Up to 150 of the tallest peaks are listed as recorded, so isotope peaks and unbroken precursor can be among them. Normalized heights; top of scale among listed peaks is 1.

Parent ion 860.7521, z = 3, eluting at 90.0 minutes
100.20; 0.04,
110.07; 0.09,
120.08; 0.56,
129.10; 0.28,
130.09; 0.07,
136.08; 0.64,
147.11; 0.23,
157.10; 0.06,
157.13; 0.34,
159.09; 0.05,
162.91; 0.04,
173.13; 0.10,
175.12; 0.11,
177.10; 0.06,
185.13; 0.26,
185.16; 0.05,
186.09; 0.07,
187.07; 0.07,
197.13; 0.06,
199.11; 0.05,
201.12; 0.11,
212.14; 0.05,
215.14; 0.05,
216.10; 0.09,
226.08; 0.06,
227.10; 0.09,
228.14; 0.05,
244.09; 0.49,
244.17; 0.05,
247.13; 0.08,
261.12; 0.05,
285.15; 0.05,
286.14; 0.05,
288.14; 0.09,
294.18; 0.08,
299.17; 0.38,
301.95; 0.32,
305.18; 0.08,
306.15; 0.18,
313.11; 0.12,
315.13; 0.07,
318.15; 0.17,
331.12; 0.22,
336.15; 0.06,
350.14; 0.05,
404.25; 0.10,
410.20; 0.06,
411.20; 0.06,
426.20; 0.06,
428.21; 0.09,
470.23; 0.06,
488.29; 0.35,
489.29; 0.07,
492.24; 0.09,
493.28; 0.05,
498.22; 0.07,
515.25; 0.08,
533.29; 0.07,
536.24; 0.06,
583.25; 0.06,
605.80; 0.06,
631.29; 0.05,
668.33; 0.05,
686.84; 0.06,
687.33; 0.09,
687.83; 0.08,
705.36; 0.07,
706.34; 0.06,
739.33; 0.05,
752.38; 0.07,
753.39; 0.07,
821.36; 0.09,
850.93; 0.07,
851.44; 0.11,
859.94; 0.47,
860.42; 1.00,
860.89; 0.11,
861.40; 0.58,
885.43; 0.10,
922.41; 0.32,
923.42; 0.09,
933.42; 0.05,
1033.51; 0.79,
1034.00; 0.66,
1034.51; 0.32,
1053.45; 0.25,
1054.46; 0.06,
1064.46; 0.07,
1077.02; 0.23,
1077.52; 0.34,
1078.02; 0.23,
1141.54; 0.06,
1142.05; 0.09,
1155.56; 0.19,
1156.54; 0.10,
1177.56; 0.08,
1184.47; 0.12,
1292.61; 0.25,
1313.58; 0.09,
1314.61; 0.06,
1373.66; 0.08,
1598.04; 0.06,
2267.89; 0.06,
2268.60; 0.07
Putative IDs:
- LANESPSLTDFIHGDTYSVEVGTK (fairly high)
Theoretical neutral mass: 2579.2391 Da
Precursor mass error: -1.8 ppm
Share of listed intensity explained: 48%
Bonds covered: 10 of 23
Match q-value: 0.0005
Neutral mass: 2579.234 Da
Residues the ladder does not order: L1-A2, P6-I12, G14-V19, G22-T23
Fragment annotation: 147.11 [y1]; 305.18 [y3]; 404.25 [y4]; 533.29 [y5]; 1155.56 [y11]; 1292.61 [y12]; 1033.51 [y19++]; 1077.02 [y20++]; 1141.54 [y21++]; 185.13 [b2]; 299.17 [b3]; 428.21 [b4]; 515.25 [b5]; 129.10 [y1-H2O]; 130.09 [y1-NH3]; 410.20 [b4-H2O]; 498.22 [b5-NH3]; 922.41 [b17-H2O++]; 157.13 [a2]; 157.10 [VG internal]; 173.13 [SL-CO internal]; 186.09 [AN internal]; 197.13 [LT-H2O internal]; 201.12 [SL internal]; 215.14 [LT internal]; 216.10 [NE-CO internal]; 226.08 [NE-H2O internal]; 244.09 [NE internal]; 286.14 [EVG internal]; 313.11 [NES-H2O internal]; 315.13 [ANE internal]; 331.12 [NES internal]; 110.07 [imm H]; 120.08 [imm F]; 136.08 [imm Y]; 1077.52 [y20++ isotope]; 1078.02 [y20++ 2nd isotope]; 1142.05 [y21++ isotope]

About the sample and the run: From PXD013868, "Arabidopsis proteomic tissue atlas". In terms of species, the sample is from Arabidopsis thaliana. The protease used was trypsin. Which instrument and fragmentation? Q Exactive HF and HCD.